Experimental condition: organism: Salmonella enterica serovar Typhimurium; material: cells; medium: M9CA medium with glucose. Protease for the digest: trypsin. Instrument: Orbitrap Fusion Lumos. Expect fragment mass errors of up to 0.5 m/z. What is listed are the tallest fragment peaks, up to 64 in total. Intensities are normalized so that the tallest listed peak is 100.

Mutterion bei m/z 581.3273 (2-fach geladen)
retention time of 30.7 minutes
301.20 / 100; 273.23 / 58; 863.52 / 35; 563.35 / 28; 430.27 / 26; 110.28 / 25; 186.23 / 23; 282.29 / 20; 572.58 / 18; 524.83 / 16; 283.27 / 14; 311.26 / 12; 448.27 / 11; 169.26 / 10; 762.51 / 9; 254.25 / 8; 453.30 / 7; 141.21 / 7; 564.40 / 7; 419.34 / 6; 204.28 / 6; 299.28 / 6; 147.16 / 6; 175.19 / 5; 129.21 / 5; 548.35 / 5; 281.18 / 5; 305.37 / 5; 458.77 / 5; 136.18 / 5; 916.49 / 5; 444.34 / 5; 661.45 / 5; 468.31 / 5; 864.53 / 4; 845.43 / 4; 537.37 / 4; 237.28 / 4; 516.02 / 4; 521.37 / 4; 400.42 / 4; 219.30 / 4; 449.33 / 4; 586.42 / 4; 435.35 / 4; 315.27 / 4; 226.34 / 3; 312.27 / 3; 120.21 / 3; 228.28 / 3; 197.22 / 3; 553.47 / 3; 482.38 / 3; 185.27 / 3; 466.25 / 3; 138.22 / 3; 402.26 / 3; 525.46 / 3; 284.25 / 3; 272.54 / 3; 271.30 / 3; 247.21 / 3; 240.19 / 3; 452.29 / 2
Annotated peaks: y1 +K at 147.16 | y2 +G at 204.28 | y3 +T at 305.37 | y4 +N at 419.34 | y5 +E at 548.35 | y6 +I at 661.45 | y7 +T at 762.51 | y8 +T at 863.52 | y9++ +K[+57.0215] at 524.83 | b2 +LK[+57.0215] at 299.28 | b3 +T at 400.42 | y1-H2O at 129.21 | y2-H2O at 186.23 | y4-NH3 at 402.26 | y8-H2O at 845.43 | b2-H2O at 281.18 | b2-NH3 at 282.29 | a2 at 271.30 | p-H2O++ at 572.58 | y8 isotope at 864.53
Putative peptide: LK[+57.0215]TTIENTGK
Est. probability: 90%
Other contenders: none close
Modifications: carbamidomethylation on K2; Calculated mass: 1160.6401 Da; Precursor mass error: -0.0 ppm; Explained intensity: 31%; Stretches of unproven order: none